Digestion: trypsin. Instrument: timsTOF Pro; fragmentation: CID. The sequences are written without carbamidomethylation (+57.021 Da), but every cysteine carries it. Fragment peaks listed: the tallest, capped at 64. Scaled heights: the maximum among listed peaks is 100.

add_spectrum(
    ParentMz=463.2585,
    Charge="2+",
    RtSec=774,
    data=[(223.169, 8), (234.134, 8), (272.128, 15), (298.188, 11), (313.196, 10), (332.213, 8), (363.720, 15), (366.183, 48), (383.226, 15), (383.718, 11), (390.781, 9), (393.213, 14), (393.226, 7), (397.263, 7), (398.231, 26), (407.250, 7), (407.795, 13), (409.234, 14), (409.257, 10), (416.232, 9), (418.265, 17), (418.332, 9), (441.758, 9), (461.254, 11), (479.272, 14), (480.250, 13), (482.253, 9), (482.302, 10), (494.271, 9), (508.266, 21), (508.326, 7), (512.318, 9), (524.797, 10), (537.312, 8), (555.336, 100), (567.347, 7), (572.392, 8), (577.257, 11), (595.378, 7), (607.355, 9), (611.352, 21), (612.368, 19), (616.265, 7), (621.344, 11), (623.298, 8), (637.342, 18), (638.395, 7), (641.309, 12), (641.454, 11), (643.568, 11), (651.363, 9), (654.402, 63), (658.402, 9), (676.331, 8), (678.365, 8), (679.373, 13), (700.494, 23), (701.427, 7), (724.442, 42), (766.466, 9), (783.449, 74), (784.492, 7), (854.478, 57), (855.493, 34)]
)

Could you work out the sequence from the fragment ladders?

The 2+ precursor at m/z 463.2585 corresponds to a neutral mass of 924.502 Da.

y ladder from the C-terminus, baseline water + proton = 19.018:
y ion 418.265: +399.247 = residues left unassigned
y ion 555.336: +137.071 = H
y ion 654.402: +99.066 = V
y ion 783.449: +129.047 = E
y ion 854.478: +71.029 = A
From: last y ion; to: whole peptide (MH+); difference: 71.03 = A

For the b series, read from the N-terminus and start from a proton (1.007):
b ion 272.128: +271.121 = a mass that would fit D + R
b ion 508.266: +236.138 = a mass that would fit H + V
b ion 621.344: +113.078 = L/I
b ion 678.365: +57.021 = G
How far from the last b ion to MH+ minus water? 229.13 = a mass that would fit K + T

Putting the steps together: AAEVHLG<gap 229.13>. This is not a full sequence. L stands for leucine or isoleucine, which have the same mass.

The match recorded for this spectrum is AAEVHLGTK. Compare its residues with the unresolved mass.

- TK: calculated 229.143, observed 229.13
Its calculated mass is 924.503 Da, and the precursor gives 924.502.

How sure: almost certain, 99%
Ions assigned: b3 at 272.13, int. EVH at 366.18, y7-H2O++ at 383.23, y7-NH3++ at 383.72, y4 at 418.27, b5 at 508.27, y5 at 555.34, b6 at 621.34, y6 at 654.40, b7 at 678.37, y7 at 783.45, y8 at 854.48